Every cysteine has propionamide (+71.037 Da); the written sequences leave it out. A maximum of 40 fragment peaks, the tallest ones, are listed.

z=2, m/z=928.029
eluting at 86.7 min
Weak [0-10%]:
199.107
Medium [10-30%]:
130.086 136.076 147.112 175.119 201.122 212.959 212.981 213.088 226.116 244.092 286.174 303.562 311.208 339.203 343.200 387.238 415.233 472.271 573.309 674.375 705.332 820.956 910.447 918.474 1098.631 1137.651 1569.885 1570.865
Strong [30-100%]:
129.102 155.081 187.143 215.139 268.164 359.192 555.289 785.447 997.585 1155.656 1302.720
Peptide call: TIAPGLFGTPLLTTLPDK
P(correct): 99%
Modified residues: none; Elemental formula: C87H143N19O25; Explained intensity: 75%; Bond coverage: 10 of 17; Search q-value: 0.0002; Organism: Bos taurus; Neutral mass: 1854.043 Da; Order not shown by the fragments: T1-I2, P4-L6, P10-L12, P16-D17
Fragment assignments: 997.585: y9; 1302.720: y12; 359.192: y3; 187.143: a2; 1155.656: y11; 268.164: b3-H2O; 785.447: y15++; 155.081: internal-PG; 215.139: b2; 129.102: y1-H2O; 147.112: y1; 1569.885: y15; 415.233: internal-PGLF; 820.956: y16++; 1098.631: y10; 130.086: y1-NH3; 472.271: y4; 226.116: internal-APG; 339.203: internal-IAPG; 286.174: b3; 1137.651: y11-H2O; 213.088: internal-PD; 674.375: y6; 199.107: internal-TP

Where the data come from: Sample organism: Bos taurus. The sample: strain: German Holstein; material: kidney cortex and medulla; medium: total mixed ration, 15% crude protein. Proteolysis was carried out with trypsin. The instrument used was Q Exactive HF.